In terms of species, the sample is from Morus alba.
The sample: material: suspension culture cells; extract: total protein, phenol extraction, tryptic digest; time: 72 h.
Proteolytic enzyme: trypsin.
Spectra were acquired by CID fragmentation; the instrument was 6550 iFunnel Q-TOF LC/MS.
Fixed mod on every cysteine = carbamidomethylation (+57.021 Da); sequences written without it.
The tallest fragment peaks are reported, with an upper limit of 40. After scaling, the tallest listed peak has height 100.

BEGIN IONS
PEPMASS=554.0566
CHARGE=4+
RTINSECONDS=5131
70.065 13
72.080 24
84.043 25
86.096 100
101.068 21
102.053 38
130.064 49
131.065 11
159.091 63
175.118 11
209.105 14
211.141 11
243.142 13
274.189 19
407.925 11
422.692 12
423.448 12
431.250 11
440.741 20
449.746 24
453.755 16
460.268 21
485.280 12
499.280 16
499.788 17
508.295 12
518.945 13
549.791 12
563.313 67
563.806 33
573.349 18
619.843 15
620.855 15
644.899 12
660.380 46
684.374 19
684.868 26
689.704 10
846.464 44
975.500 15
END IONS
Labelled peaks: y1 175.118 | y2 274.189 | y3 460.268 | y4 573.349 | y5 660.380 | y6 846.464 | y7 975.500 | b2 209.105 | b9++ 449.746 | b10++ 499.280 | b11++ 563.313 | b12++ 619.843 | b13++ 684.374 | y11-H2O++ 684.868 | b9-H2O++ 440.741 | p-NH3++++ 549.791 | PI internal 211.141 | P immonium 70.065 | V immonium 72.080 | E-H2O immonium 84.043 | L/I immonium 86.096 | E immonium 102.053 | W immonium 159.091
Candidates, best first:
  AHAVHPITAVQLEWSLWVR [0.99]
PTMs: none | Calculated monoisotopic mass: 2212.1905 Da | Precursor error: +3.0 ppm | Share of listed intensity explained: 70% | Bonds covered: 11 of 18 | Neutral mass: 2212.197 Da | Order not fixed by the main ion series: A1-H2, A3-A9